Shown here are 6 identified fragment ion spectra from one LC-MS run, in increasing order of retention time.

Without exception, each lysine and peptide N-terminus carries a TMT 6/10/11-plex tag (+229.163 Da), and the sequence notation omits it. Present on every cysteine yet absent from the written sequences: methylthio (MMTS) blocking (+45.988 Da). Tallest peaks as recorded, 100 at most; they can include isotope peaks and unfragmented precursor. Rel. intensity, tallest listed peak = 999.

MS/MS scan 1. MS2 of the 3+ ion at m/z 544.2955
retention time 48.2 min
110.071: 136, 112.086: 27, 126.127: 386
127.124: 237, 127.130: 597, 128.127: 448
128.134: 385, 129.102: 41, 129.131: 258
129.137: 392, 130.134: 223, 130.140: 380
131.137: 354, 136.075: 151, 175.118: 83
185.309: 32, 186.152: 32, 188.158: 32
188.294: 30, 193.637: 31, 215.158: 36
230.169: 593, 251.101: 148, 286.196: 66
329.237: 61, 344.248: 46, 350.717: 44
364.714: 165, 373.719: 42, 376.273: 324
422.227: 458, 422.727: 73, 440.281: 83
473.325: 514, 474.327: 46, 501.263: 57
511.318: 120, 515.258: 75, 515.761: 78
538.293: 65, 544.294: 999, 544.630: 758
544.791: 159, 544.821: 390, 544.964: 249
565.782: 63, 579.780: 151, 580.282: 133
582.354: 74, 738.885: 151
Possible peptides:
1) RAAAEDGEEPK: 0.99
Backbone bonds with an ion: 6 of 10; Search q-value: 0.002; From protein: DNA repair nuclease/redox regulator APEX1 (Apex1, P43138); Measured neutral mass: 1629.865 Da
Explained peaks: {"376.27": "y1+", "473.33": "y2+", "193.64": "b1++", "364.71": "b5++", "422.23": "b6++", "515.26": "b8++", "579.78": "b9++", "440.28": "b2-NH3+", "511.32": "b3-NH3+", "582.35": "b4-NH3+", "538.29": "precursor-H2O+++", "544.29": "precursor+++", "112.09": "Imm-R-NH3", "230.17": "tag ion", "126.13": "reporter", "127.12": "reporter", "127.13": "reporter", "128.13": "reporter", "128.13": "reporter", "129.13": "reporter", "129.14": "reporter", "130.13": "reporter", "130.14": "reporter", "131.14": "reporter", "422.73": "b6++ 13C", "474.33": "y2+ 13C", "515.76": "b8++ 13C", "544.63": "precursor+++ 13C", "544.96": "precursor+++ 13C2", "580.28": "b9++ 13C"}

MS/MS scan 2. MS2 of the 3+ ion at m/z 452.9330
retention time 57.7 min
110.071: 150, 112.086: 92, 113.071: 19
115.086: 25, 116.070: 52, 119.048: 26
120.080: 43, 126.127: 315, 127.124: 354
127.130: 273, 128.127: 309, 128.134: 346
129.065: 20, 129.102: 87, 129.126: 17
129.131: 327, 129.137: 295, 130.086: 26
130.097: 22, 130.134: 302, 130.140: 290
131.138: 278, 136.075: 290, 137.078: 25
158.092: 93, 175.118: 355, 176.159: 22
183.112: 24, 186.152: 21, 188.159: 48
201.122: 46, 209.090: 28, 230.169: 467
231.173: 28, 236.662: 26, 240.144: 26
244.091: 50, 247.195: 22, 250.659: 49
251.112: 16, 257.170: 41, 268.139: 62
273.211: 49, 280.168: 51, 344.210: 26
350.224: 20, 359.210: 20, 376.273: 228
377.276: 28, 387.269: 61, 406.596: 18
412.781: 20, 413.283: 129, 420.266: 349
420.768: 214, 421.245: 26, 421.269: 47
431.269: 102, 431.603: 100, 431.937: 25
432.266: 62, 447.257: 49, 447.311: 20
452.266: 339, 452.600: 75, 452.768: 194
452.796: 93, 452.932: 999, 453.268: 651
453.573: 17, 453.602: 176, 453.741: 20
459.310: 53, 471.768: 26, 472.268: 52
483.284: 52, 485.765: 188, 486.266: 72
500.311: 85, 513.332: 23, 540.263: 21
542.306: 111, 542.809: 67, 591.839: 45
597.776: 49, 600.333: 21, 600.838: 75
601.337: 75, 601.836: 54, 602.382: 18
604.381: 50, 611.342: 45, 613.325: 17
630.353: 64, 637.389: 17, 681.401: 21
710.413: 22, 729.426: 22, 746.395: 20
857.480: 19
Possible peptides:
1) NRQVNELVR: 0.99
Backbone bonds with an ion: 8 of 8; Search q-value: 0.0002; Measured neutral mass: 1355.777 Da
Explained peaks: {"175.12": "y1+", "387.27": "y3+", "630.35": "y5+", "729.43": "y6+", "857.48": "y7+", "344.21": "b1+", "500.31": "b2+", "250.66": "b2++", "421.25": "b5++", "485.77": "b6++", "542.31": "b7++", "591.84": "b8++", "158.09": "y1-NH3+", "613.33": "y5-NH3+", "483.28": "b2-NH3+", "611.34": "b3-NH3+", "710.41": "b4-NH3+", "447.26": "precursor-NH3+++", "452.93": "precursor+++", "112.09": "Imm-R-NH3", "230.17": "tag ion", "126.13": "reporter", "127.12": "reporter", "127.13": "reporter", "128.13": "reporter", "128.13": "reporter", "129.13": "reporter", "129.13": "reporter", "129.14": "reporter", "130.13": "reporter", "130.14": "reporter", "131.14": "reporter", "231.17": "tag ion 13C", "453.27": "precursor+++ 13C", "453.60": "precursor+++ 13C2", "486.27": "b6++ 13C", "542.81": "b7++ 13C"}

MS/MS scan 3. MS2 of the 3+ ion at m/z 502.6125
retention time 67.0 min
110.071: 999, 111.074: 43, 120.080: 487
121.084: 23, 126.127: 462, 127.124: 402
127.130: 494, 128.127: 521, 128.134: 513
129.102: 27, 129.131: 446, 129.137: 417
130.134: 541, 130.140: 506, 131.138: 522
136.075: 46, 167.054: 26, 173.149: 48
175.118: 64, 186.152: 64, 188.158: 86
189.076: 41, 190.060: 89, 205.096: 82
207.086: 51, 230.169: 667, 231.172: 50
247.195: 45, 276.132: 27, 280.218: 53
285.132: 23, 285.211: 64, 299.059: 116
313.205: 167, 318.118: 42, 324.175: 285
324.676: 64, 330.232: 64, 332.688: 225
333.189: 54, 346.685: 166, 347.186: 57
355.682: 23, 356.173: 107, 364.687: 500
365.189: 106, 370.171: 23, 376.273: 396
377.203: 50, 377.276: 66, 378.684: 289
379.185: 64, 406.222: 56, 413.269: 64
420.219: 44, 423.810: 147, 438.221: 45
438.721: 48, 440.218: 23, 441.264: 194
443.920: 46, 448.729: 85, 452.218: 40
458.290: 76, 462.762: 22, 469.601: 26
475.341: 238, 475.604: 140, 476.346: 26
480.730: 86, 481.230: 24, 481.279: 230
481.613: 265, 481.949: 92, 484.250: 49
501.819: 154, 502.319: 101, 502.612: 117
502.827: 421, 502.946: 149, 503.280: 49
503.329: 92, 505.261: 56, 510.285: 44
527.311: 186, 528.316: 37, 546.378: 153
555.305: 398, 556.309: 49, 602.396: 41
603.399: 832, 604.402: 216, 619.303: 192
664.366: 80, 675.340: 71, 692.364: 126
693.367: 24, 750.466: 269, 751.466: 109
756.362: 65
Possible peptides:
1) M[Oxidation]QNHFGAVK: 0.99
Backbone bonds with an ion: 8 of 8; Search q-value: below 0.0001; Measured neutral mass: 1504.816 Da
Explained peaks: {"376.27": "y1+", "475.34": "y2+", "546.38": "y3+", "603.40": "y4+", "750.47": "y5+", "377.20": "b1+", "505.26": "b2+", "619.30": "b3+", "756.36": "b4+", "378.68": "b4++", "452.22": "b5++", "480.73": "b6++", "441.26": "b2-CH4SO+", "555.31": "b3-CH4SO+", "692.36": "b4-CH4SO+", "370.17": "b4-NH3++", "481.28": "precursor-CH4SO+++", "502.61": "precursor+++", "205.10": "internal-FG", "276.13": "internal-FGA", "285.13": "internal-HF", "110.07": "Imm-H", "120.08": "Imm-F", "230.17": "tag ion", "126.13": "reporter", "127.12": "reporter", "127.13": "reporter", "128.13": "reporter", "128.13": "reporter", "129.13": "reporter", "129.14": "reporter", "130.13": "reporter", "130.14": "reporter", "131.14": "reporter", "111.07": "Imm-H 13C", "121.08": "Imm-F 13C", "231.17": "tag ion 13C", "377.28": "y1+ 13C", "379.19": "b4++ 13C", "476.35": "y2+ 13C", "481.23": "b6++ 13C", "481.61": "precursor-CH4SO+++ 13C", "481.95": "precursor-CH4SO+++ 13C2", "502.95": "precursor+++ 13C", "503.28": "precursor+++ 13C2", "556.31": "b3-CH4SO+ 13C", "604.40": "y4+ 13C", "693.37": "b4-CH4SO+ 13C", "751.47": "y5+ 13C"}

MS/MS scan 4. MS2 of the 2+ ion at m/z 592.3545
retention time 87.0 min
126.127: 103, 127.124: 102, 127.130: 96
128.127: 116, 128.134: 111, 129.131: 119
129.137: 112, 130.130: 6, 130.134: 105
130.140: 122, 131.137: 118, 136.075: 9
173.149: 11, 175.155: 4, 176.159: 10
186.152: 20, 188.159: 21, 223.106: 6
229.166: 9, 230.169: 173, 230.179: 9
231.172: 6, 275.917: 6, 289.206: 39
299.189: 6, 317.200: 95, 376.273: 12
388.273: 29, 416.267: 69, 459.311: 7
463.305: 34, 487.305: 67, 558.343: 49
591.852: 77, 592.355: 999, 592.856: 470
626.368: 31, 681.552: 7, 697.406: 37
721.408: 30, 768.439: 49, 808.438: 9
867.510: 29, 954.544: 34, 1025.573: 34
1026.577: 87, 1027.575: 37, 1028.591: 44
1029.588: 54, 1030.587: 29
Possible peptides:
1) SVAAYSK: 0.99
Backbone bonds with an ion: 6 of 6; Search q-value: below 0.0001; From protein: Lysyl endopeptidase (Q7M135); Measured neutral mass: 1182.694 Da
Explained peaks: {"376.27": "y1+", "463.31": "y2+", "626.37": "y3+", "697.41": "y4+", "768.44": "y5+", "867.51": "y6+", "317.20": "b1+", "416.27": "b2+", "487.31": "b3+", "558.34": "b4+", "721.41": "b5+", "808.44": "b6+", "289.21": "a1+", "388.27": "a2+", "459.31": "a3+", "592.36": "precursor++", "136.08": "Imm-Y", "230.17": "tag ion", "126.13": "reporter", "127.12": "reporter", "127.13": "reporter", "128.13": "reporter", "128.13": "reporter", "129.13": "reporter", "129.14": "reporter", "130.13": "reporter", "130.13": "reporter", "130.14": "reporter", "131.14": "reporter", "231.17": "tag ion 13C", "592.86": "precursor++ 13C"}

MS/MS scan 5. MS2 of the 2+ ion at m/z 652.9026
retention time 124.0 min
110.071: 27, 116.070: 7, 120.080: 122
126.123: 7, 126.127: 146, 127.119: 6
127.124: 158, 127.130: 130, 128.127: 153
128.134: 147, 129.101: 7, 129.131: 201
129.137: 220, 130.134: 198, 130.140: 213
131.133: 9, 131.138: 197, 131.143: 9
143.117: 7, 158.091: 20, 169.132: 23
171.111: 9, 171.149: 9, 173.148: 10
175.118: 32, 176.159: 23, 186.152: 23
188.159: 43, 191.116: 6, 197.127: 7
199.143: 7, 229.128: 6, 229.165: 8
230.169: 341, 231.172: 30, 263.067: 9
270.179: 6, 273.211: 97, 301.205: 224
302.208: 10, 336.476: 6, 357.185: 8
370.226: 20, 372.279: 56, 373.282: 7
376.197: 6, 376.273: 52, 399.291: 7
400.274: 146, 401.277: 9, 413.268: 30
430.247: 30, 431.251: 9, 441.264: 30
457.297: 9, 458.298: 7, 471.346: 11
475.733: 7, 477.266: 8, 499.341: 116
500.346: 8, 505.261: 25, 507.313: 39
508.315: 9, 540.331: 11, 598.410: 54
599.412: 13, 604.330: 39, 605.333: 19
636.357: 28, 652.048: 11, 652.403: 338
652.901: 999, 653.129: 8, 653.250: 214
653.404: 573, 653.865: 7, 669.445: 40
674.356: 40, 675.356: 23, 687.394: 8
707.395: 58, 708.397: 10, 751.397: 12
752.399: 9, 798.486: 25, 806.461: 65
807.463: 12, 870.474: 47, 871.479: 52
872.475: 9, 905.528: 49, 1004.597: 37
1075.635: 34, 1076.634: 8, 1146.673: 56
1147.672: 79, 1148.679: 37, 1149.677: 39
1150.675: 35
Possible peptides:
1) AVVVAEMK: 0.99
Backbone bonds with an ion: 7 of 7; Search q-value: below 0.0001; From protein: Argininosuccinate lyase (Asl, P20673); Measured neutral mass: 1303.791 Da
Explained peaks: {"376.27": "y1+", "507.31": "y2+", "636.36": "y3+", "707.40": "y4+", "806.46": "y5+", "905.53": "y6+", "1004.60": "y7+", "301.21": "b1+", "400.27": "b2+", "499.34": "b3+", "598.41": "b4+", "669.45": "b5+", "798.49": "b6+", "273.21": "a1+", "372.28": "a2+", "471.35": "a3+", "652.90": "precursor++", "143.12": "internal-VA-CO", "171.11": "internal-VA", "171.15": "internal-VV-CO", "199.14": "internal-VV", "270.18": "internal-VVA", "230.17": "tag ion", "126.12": "reporter", "126.13": "reporter", "127.12": "reporter", "127.12": "reporter", "127.13": "reporter", "128.13": "reporter", "128.13": "reporter", "129.13": "reporter", "129.14": "reporter", "130.13": "reporter", "130.14": "reporter", "131.13": "reporter", "131.14": "reporter", "131.14": "reporter", "231.17": "tag ion 13C", "302.21": "b1+ 13C", "373.28": "a2+ 13C", "401.28": "b2+ 13C", "500.35": "b3+ 13C", "508.32": "y2+ 13C", "599.41": "b4+ 13C", "653.40": "precursor++ 13C", "708.40": "y4+ 13C", "807.46": "y5+ 13C"}

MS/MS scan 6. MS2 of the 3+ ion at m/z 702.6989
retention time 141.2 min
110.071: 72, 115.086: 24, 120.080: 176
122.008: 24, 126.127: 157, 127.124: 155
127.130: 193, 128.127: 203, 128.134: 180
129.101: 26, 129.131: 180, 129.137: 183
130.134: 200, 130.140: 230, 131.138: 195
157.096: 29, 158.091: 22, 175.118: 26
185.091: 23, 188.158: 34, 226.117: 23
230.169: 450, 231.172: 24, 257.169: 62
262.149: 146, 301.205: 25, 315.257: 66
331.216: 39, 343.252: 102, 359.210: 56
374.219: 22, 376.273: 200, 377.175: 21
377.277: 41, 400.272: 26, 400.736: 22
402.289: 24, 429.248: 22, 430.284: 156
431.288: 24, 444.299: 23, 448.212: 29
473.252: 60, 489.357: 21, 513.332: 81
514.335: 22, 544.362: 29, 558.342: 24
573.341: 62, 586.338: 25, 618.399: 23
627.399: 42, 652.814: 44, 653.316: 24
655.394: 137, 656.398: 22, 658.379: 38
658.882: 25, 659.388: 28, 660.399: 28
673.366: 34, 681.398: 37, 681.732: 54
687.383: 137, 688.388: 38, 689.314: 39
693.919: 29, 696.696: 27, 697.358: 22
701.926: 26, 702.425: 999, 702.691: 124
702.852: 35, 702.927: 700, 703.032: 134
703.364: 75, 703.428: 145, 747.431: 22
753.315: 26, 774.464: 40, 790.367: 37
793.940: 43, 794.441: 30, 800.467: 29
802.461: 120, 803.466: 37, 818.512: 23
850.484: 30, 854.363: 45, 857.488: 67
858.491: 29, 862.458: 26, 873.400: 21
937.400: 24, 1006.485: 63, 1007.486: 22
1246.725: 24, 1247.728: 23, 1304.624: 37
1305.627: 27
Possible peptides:
1) LSPQFPSEEDSFHK: 0.99
Backbone bonds with an ion: 8 of 13; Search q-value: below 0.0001; Measured neutral mass: 2105.075 Da
Explained peaks: {"376.27": "y1+", "513.33": "y2+", "257.17": "y2++", "747.43": "y4+", "374.22": "y4++", "862.46": "y5+", "1304.62": "y9+", "652.81": "y9++", "343.25": "b1+", "430.28": "b2+", "655.39": "b4+", "802.46": "b5+", "315.26": "a1+", "402.29": "a2+", "627.40": "a4+", "774.46": "a5+", "696.70": "precursor-H2O+++", "110.07": "Imm-H", "120.08": "Imm-F", "230.17": "tag ion", "126.13": "reporter", "127.12": "reporter", "127.13": "reporter", "128.13": "reporter", "128.13": "reporter", "129.13": "reporter", "129.14": "reporter", "130.13": "reporter", "130.14": "reporter", "131.14": "reporter", "231.17": "tag ion 13C", "377.28": "y1+ 13C", "431.29": "b2+ 13C", "514.34": "y2+ 13C", "653.32": "y9++ 13C", "656.40": "b4+ 13C", "803.47": "b5+ 13C", "1305.63": "y9+ 13C"}
Further peaks fit a co-eluting peptide: ITENIGCVM[Oxidation]TGM[Oxidation]TADSR (3+), giving y1+ 175.12, y2+ 262.15, y3+ 377.18, b2+ 444.30, y4+ 448.21, b3+ 573.34, b4+ 687.38, y7+ 753.32, b5+ 800.47, y8+ 854.36, b6+ 857.49, b7+ 1006.49

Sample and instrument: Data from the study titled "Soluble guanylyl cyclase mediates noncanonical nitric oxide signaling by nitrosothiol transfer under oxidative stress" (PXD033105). The study covers Mus musculus and Rattus norvegicus. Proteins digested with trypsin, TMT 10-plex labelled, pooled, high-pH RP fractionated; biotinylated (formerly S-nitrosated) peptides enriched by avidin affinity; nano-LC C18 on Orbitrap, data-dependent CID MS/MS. Protein digestion was performed with trypsin. Source instrument: Q Exactive HF.